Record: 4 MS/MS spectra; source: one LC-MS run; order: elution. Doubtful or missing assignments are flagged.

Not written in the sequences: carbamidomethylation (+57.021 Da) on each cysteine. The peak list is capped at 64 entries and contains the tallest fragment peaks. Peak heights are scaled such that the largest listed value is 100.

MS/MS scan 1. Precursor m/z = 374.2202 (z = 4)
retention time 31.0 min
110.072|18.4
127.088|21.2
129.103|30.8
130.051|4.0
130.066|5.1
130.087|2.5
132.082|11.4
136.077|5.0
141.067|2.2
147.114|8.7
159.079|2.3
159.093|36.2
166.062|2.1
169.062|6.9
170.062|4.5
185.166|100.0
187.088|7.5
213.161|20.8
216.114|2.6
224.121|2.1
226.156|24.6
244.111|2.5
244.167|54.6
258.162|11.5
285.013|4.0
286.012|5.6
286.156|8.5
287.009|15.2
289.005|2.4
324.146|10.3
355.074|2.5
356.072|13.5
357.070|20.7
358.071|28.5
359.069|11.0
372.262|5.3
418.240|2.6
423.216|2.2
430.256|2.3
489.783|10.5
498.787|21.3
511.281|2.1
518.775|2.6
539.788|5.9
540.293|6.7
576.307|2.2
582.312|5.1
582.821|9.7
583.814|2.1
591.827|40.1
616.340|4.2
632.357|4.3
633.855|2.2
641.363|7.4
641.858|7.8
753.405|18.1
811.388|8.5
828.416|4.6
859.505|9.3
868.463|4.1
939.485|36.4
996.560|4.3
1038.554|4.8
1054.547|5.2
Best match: VLVWHTRTEKPK (99%)
Matched peaks: immonium H = 110.07, y1-H2O = 129.10, y1-NH3 = 130.09, y1 = 147.11, immonium W = 159.09, a2 = 185.17, b2 = 213.16, y2-H2O = 226.16, y2 = 244.17, internal VW-CO = 258.16, internal VW = 286.16, internal WH = 324.15, y3 = 372.26, internal VWH = 423.22, y7++ = 430.26, y8-H2O++ = 489.78, y8++ = 498.79, y9-H2O++ = 582.82, y9++ = 591.83, y10-H2O++ = 632.36, y10++ = 641.36, y7 = 859.51, y8 = 996.56

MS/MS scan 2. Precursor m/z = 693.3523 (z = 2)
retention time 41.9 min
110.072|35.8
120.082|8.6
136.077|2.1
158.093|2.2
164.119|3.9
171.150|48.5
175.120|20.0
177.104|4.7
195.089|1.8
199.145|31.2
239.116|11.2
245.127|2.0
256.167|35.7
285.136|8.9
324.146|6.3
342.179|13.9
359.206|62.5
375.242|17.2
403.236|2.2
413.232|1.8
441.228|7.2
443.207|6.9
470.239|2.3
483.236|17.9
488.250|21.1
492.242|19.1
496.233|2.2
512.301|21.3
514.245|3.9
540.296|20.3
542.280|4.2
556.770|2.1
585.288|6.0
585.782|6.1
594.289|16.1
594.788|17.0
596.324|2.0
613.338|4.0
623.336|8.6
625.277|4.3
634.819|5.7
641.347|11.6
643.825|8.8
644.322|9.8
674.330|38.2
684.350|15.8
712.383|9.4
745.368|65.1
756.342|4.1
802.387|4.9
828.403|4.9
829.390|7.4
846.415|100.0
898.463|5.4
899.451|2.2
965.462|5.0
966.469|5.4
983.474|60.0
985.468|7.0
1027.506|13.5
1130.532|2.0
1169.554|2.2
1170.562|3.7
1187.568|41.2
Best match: VVGFHTAWEPSR (99%)
Matched peaks: immonium H = 110.07, immonium F = 120.08, y1-NH3 = 158.09, a2 = 171.15, y1 = 175.12, b2 = 199.15, internal HT = 239.12, y2-NH3 = 245.13, b3 = 256.17, internal FH = 285.14, y3-NH3 = 342.18, y3 = 359.21, a4 = 375.24, b4 = 403.24, internal VGFH = 441.23, internal GFHT = 443.21, y4-H2O = 470.24, y8-H2O++ = 483.24, y4 = 488.25, y8++ = 492.24, internal HTAW = 496.23, a5 = 512.30, b5 = 540.30, y9-H2O++ = 556.77, y10++ = 594.29, y10++ isotope = 594.79, b6-H2O = 623.34, y11-H2O++ = 634.82, b6 = 641.35, y11++ = 643.83, y11++ isotope = 644.32, y5 = 674.33, precursor-H2O++ = 684.35, b7 = 712.38, y6 = 745.37, y7-H2O = 828.40, y7-NH3 = 829.39, y7 = 846.42, b8 = 898.46, y8-H2O = 965.46, y8-H2O isotope = 966.47, y8 = 983.47, b9 = 1027.51, y10-H2O = 1169.55, y10 = 1187.57

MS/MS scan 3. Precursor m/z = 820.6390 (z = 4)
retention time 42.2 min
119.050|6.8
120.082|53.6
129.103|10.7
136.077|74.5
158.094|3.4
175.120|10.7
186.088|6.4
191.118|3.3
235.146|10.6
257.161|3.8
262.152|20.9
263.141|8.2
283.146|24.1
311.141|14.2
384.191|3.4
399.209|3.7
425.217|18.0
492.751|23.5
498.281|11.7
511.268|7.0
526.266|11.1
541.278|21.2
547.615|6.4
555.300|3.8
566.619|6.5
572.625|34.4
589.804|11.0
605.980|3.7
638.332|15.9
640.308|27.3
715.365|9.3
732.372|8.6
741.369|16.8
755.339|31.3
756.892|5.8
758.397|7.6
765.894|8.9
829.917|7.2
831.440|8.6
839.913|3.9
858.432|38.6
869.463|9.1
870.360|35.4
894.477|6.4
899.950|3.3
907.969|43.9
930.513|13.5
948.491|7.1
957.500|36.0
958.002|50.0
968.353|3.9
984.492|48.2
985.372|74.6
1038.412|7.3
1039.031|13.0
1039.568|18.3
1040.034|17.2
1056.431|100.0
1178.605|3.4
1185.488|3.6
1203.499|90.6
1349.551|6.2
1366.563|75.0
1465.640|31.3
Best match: GRGGAVGGEKDPPPPGTQGVVYFADDDNTYSR (99%)
Matched peaks: immonium F = 120.08, immonium Y = 136.08, y1-NH3 = 158.09, y1 = 175.12, internal QG = 186.09, internal VY-CO = 235.15, y2 = 262.15, internal VY = 263.14, internal YF-CO = 283.15, internal YF = 311.14, internal PGTQ = 384.19, b5 = 399.21, y3 = 425.22, b11++ = 492.75, b6 = 498.28, y4 = 526.27, b12++ = 541.28, b7 = 555.30, b19+++ = 572.63, b13++ = 589.80, b14++ = 638.33, y5 = 640.31, b16++ = 715.37, b9 = 741.37, y6 = 755.34, b17-H2O++ = 756.89, b17++ = 765.89, b18++ = 829.92, b19++ = 858.43, b10 = 869.46, y7 = 870.36, b20++ = 907.97, b21-H2O++ = 948.49, b21++ = 957.50, b21++ isotope = 958.00, y8-NH3 = 968.35, b11 = 984.49, y9-H2O = 1038.41, b22++ = 1039.03, y9 = 1056.43, b13 = 1178.61, y10-H2O = 1185.49, y10 = 1203.50, y11-NH3 = 1349.55, y11 = 1366.56, y12 = 1465.64

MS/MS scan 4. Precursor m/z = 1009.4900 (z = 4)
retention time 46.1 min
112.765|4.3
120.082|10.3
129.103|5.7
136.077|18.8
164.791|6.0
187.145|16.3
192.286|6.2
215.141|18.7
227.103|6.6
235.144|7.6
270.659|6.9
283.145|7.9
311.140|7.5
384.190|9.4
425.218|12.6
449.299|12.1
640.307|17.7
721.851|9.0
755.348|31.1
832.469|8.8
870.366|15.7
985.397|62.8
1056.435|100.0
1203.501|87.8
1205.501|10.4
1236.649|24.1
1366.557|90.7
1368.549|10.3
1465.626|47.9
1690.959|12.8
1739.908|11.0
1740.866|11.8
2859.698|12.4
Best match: ALDWLRGRGGAVGGEKDPPPPGTQGVVYFADDDNTYSR isolated at M+1 (45%); or ALDWLRGRGGAVGGEKDPPPPGTQ(deam)GVVYFADDDNTYSR (15%)
The extra dalton could be deamidation or an isotope peak.
Matched peaks, taking the likeliest candidate: immonium F = 120.08, immonium Y = 136.08, internal YF-CO = 283.15, internal YF = 311.14, internal PGTQ = 384.19, y3 = 425.22, y5 = 640.31, y6 = 755.35, y7 = 870.37, y8 = 985.40, y9 = 1056.44, y10 = 1203.50, y11 = 1366.56, y12 = 1465.63

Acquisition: This one is from Homo sapiens. The protease used was trypsin. The peptide ions were fragmented by HCD.